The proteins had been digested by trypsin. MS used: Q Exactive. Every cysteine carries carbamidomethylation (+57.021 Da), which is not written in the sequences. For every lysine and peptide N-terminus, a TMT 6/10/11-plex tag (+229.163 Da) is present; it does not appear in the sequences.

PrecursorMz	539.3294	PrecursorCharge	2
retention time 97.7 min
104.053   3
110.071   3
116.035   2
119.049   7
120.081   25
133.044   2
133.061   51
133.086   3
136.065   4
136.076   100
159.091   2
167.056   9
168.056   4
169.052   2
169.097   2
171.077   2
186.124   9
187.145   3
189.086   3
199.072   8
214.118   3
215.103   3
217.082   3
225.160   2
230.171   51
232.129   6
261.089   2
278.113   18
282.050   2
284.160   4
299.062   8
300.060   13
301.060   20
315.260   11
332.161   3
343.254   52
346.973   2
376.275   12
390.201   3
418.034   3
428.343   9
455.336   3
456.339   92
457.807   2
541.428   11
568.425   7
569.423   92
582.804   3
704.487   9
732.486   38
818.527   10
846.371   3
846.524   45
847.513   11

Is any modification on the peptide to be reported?
No, none.

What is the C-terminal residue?
N = asparagine.

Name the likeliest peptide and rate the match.
#1 LLIYNVN (firm, 98%)

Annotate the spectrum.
[(136.076, "imm. Y"), (456.339, "b2"), (569.423, "b3"), (343.254, "b1"), (133.061, "y1"), (230.171, "intact tag"), (846.524, "b5"), (732.486, "b4"), (278.113, "int(YN)"), (315.260, "a1"), (541.428, "a3"), (428.343, "a2"), (704.487, "a4"), (232.129, "y2"), (214.118, "y2-H2O"), (215.103, "y2-NH3"), (116.035, "y1-NH3")]

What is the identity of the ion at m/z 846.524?
The ion b5 accounts for m/z 846.524: the first 5 residues (LLIYN), charge 1+.

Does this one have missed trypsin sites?
No, none.